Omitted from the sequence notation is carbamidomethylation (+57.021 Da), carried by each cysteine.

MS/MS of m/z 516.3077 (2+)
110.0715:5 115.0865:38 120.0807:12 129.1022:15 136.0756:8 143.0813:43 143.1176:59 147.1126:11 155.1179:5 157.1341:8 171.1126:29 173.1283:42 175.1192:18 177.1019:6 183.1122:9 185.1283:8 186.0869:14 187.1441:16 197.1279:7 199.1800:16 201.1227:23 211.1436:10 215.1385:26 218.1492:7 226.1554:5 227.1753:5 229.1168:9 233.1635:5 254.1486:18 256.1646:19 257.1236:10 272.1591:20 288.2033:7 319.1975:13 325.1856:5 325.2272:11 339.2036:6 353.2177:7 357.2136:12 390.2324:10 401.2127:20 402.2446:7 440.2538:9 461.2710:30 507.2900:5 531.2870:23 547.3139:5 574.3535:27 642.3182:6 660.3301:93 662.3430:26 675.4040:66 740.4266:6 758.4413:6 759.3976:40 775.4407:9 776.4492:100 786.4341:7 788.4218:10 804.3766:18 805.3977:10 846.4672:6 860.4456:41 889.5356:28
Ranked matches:
1. AALTTIAATAK - 0.99
Modified residues: none | Molecular formula: C45H82N12O15 | Mass error: -1.4 ppm | Explained intensity: 39% | Bond coverage: 9 of 10 | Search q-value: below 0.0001
Fragment ions:
115.09: a2
129.10: y1-H2O
143.08: b2
147.11: y1
201.12: y2-NH3
218.15: y2
256.16: b3
319.20: y3
339.20: b4-H2O
357.21: b4
390.23: y4
440.25: b5-H2O
461.27: y5
574.35: y6
675.40: y7
758.44: y8-H2O
776.45: y8
889.54: y9
Probably co-isolated: GLTVEENIR/2 at m/z 515.78, with b2 171.11, y1 175.12, b3 272.16, y2 288.20, y3 402.24, y4 531.29, y5 660.33, y6 759.40, y7 860.45

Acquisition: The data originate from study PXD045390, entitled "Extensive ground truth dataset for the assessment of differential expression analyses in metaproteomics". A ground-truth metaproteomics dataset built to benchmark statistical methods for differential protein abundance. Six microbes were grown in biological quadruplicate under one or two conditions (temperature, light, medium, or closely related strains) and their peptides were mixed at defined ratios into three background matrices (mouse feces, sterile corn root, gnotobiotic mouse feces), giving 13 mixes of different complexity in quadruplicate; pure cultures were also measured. Proteins were cut into peptides with trypsin. The instrument was Orbitrap Exploris 480, and the fragmentation method was HCD.